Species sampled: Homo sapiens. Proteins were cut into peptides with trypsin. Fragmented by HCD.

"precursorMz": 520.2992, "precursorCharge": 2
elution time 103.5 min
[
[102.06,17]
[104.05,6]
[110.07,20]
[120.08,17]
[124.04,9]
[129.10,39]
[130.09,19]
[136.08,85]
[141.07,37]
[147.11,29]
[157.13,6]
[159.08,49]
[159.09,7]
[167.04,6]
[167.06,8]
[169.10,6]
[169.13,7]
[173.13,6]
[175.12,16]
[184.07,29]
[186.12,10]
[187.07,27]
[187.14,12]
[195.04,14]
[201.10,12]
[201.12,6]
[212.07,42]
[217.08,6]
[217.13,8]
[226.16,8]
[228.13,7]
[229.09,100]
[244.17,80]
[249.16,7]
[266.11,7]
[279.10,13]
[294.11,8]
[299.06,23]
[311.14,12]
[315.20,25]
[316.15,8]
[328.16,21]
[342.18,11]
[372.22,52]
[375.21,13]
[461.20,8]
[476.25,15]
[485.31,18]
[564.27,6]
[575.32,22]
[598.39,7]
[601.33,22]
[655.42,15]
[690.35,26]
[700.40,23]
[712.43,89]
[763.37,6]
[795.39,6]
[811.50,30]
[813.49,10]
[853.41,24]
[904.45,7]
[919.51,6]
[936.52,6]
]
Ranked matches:
1) NNVGGLLGPAK, almost certain, 98%
Modifications: none | Formula: C45H78N14O14 | Error: +1.6 ppm
Peaks accounted for: 147.11 y1, 315.20 y3, 372.22 y4, 485.31 y5, 598.39 y6, 655.42 y7, 712.43 y8, 811.50 y9, 229.09 b2, 328.16 b3, 129.10 y1-H2O, 130.09 y1-NH3, 201.12 y2-NH3, 212.07 b2-NH3, 311.14 b3-NH3, 201.10 a2, 228.13 internal GGL